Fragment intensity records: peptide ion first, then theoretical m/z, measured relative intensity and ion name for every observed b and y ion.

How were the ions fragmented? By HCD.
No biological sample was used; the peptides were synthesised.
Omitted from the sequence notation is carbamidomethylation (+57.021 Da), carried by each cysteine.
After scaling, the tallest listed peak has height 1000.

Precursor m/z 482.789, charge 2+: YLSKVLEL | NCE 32
132.102 | 530 (y1)
261.145 | 90 (y2)
277.155 | 300 (b2)
364.187 | 40 (b3)
374.229 | 70 (y3)
417.242 | 10 (b7^2)
473.297 | 50 (y4)
492.282 | 80 (b4)
591.350 | 190 (b5)
601.392 | 90 (y5)
688.424 | 1000 (y6)
704.434 | 160 (b6)
801.508 | 250 (y7)
833.477 | 110 (b7)

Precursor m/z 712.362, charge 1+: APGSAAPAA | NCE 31
169.097 | 260 (b2)
258.145 | 750 (y3)
313.151 | 350 (b4)
329.182 | 270 (y4)
384.188 | 710 (b5)
455.225 | 1000 (b6)
552.278 | 60 (b7)
623.315 | 100 (b8)
641.325 | 120 (y8)

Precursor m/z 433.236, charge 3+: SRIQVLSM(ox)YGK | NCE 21
147.113 | 20 (y1)
204.134 | 20 (y2)
243.145 | 150 (b4^2)
244.140 | 20 (b2)
292.679 | 140 (b5^2)
301.136 | 60 (y5^2)
349.221 | 80 (b6^2)
357.224 | 50 (b3)
357.678 | 150 (y6^2)
367.198 | 70 (y3)
392.737 | 20 (b7^2)
485.283 | 510 (b4)
514.233 | 80 (y4)
527.784 | 20 (y9^2)
576.298 | 20 (b10^2)
584.352 | 820 (b5)
601.265 | 1000 (y5)
697.436 | 50 (b6)
714.349 | 380 (y6)
813.417 | 80 (y7)

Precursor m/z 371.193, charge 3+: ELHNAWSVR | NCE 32
175.119 | 310 (y1)
181.113 | 20 (y3^2)
274.187 | 160 (y2)
361.219 | 1000 (y3)
380.193 | 40 (b3)
494.236 | 40 (b4)
565.273 | 20 (b5)
618.336 | 20 (y5)
732.379 | 40 (y6)

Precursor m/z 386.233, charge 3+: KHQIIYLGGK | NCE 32
147.113 | 170 (y1)
187.624 | 10 (y4^2)
197.614 | 30 (b3^2)
204.134 | 260 (y2)
254.156 | 60 (b4^2)
261.156 | 1000 (y3)
266.161 | 120 (b2)
310.698 | 10 (b5^2)
374.240 | 520 (y4)
394.220 | 190 (b3)
507.304 | 200 (b4)
537.303 | 370 (y5)
620.388 | 50 (b5)
650.387 | 50 (y6)
783.451 | 20 (b6)